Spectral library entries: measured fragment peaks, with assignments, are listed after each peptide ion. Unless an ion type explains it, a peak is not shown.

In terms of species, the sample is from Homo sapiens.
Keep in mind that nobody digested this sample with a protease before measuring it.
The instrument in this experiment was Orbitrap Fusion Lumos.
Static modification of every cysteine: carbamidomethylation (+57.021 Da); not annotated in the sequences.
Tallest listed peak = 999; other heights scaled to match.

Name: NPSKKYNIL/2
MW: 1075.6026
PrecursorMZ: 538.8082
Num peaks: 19
132.1018 25 y1
136.0757 24 immonium Y
184.1078 31 a2
195.0763 24 b2-NH3
212.1027 40 b2
245.1852 27 y2
464.2529 34 b8-H2O^2+
464.7467 54 b8-NH3^2+
529.8029 66 prec-H2O^2+
650.3835 23 y5
778.4818 77 y6
815.4026 140 b7-NH3
832.4310 41 b7
865.5131 130 y7
917.5175 236 a8
928.4804 30 b8-NH3
945.5115 102 b8
962.5654 392 y8
1076.6108 999 prec
How sure: near certain

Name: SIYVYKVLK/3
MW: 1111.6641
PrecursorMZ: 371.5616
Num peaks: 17
129.1021 411 y1-H2O
130.0862 108 y1-NH3
136.0756 901 immonium Y
173.1283 999 a2
201.1236 56 b2
235.1436 532 internal-YV-CO
260.1963 151 y2
263.1383 96 internal-YV
292.1650 169 internal-YK
359.2643 127 y3
391.2325 189 internal-VYK
487.3596 86 y4
490.3011 119 internal-VYKV
504.3166 77 internal-YKVL
650.4225 522 y5
749.4900 210 y6
912.5538 133 y7
How sure: near certain

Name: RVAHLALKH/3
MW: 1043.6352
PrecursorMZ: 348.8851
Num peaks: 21
110.0713 602 immonium H
112.0870 36 immonium R-NH3
120.0807 37 b2-NH3^2+
156.0765 625 y1
185.1281 44 internal-LA
242.1855 61 internal-LK
256.1763 46 b2
284.1710 77 y2
299.2184 176 a3
327.2131 466 b3
397.2553 44 y3
436.2775 535 a4
447.2450 36 b4-NH3
464.2718 999 b4
468.2912 87 y4
549.3610 80 a5
577.3542 201 b5
620.3987 41 a6
648.3942 191 b6
733.4839 108 a7
761.4781 37 b7
How sure: near certain

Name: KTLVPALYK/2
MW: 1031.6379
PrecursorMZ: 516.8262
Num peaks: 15
129.1021 999 y1-H2O
136.0756 137 immonium Y
147.1121 106 y1
230.1492 73 b2
282.1804 59 internal-PAL
310.1753 98 y2
442.3015 57 b4
507.8197 90 prec-H2O^2+
508.3126 180 prec-NH3^2+
591.3488 455 y5
690.4199 135 y6
723.4744 109 b7
803.5022 416 y7
886.5391 63 b8
904.5490 599 y8
How sure: near certain

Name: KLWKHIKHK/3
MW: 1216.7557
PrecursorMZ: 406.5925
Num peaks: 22
110.0713 227 immonium H
129.1022 999 y1-H2O
130.0862 177 y1-NH3
147.1126 183 y1
159.0915 161 immonium W
266.1607 274 y2-H2O
272.1753 139 internal-LW-CO
284.1713 287 y2
300.1699 125 internal-LW
315.1808 130 internal-WK
379.2444 203 internal-KHI
400.5880 146 prec-H2O^3+
412.2659 149 y3
525.3500 192 y4
662.4089 585 y5
790.5040 386 y6
806.5018 121 b6
976.5854 547 y7
1053.6477 152 b8-H2O
1071.6547 768 b8
1089.6663 992 y8
1217.7612 334 prec
How sure: near certain